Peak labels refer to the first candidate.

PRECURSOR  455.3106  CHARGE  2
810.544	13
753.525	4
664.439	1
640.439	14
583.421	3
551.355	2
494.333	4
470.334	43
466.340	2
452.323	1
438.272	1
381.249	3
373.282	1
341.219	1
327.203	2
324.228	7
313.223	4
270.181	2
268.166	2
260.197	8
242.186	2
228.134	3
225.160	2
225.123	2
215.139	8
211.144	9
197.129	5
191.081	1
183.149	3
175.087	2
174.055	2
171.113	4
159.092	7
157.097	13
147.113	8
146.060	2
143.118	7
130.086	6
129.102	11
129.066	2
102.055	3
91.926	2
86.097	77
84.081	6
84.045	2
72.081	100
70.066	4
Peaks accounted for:
72.08,immonium V
86.10,immonium L/I
470.33,y4
640.44,y6
157.10,b2
810.54,y8
129.10,a2
211.14,int. IP
147.11,y1
260.20,y2
143.12,int. GL-28
324.23,int. IPL
84.08,immonium K-17
130.09,y1-17
753.53,y7
171.11,int. GL
70.07,immonium P
228.13,int. GLG
381.25,int. LGIP
183.15,int. IP-28
583.42,y5
242.19,a3
327.20,b4
268.17,int. GIP
270.18,b3
341.22,int. GLGI
452.32,y4-18
373.28,y3
Candidate sequences: {"VGLGIPLLK": "confident, 99%"}
PTMs: none | Molecular formula: C44H80N10O10 | Calculated monoisotopic mass: 908.6059 Da | Precursor error: +0.8 ppm | Matched intensity: 87% | Protein match: histidine kinase (Cthe_0339, A3DC98) | Neutral mass: 908.607 Da | Residues whose order the peaks leave open: none

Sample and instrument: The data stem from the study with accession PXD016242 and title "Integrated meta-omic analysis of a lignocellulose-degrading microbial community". Sample conditions: organism: SEM1b microbial consortium (Ruminiclostridium thermocellum, Coprothermobacter proteolyticus, Methanothermobacter thermautotrophicus and others); material: cells from culture; medium: spruce cellulose medium; time: 13 h. The proteins had been digested by trypsin. Recorded with HCD fragmentation (instrument: Q Exactive).